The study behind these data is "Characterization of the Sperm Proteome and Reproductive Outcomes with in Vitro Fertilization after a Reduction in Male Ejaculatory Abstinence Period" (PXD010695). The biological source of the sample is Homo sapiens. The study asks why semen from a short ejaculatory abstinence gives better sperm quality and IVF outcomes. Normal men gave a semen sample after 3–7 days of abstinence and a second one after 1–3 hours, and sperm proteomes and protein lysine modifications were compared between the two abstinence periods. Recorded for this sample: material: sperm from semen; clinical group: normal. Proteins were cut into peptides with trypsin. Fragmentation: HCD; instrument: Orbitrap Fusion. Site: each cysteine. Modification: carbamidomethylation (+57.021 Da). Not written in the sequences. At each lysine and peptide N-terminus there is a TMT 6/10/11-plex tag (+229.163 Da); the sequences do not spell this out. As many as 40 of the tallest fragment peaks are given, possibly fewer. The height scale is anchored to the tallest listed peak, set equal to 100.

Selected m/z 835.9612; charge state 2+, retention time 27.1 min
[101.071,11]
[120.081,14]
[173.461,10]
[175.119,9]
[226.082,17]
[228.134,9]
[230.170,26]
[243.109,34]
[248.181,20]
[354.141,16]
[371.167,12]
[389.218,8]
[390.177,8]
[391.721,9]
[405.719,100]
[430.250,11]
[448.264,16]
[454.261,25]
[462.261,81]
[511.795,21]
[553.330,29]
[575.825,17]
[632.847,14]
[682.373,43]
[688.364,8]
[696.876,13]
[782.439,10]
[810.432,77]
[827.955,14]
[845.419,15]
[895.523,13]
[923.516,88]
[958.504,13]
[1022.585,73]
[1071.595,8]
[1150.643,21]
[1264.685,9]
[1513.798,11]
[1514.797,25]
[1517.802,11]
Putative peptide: SHVEQLVQNQFI
Probability correct: 90%
Mods: only the fixed ones
Chemical formula: C72[13C]4H120N19[15N]O22
Calculated monoisotopic mass: 1669.8991 Da
Error: +5.3 ppm
Bonds covered: 9 of 11
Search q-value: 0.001
Protein's organism: Homo sapiens
Precursor neutral mass: 1669.908 Da
Residues the ladder does not order: S1-H2, F11-I12
Ions assigned: Q immonium at 101.071, F immonium at 120.081, int. VQ at 228.134, tag ion at 230.170, int. QN at 243.109, int. QNQ at 371.167, y3-H2O at 389.218, int. NQF at 390.177, b2 at 454.261, b6 2+ at 462.261, b7 2+ at 511.795, b3 at 553.330, b8 2+ at 575.825, b9 2+ at 632.847, b4 at 682.373, b10-NH3 2+ at 688.364, b10 2+ at 696.876, a5 at 782.439, b5 at 810.432, a6 at 895.523, b6 at 923.516, b7 at 1022.585, b8 at 1150.643, b9 at 1264.685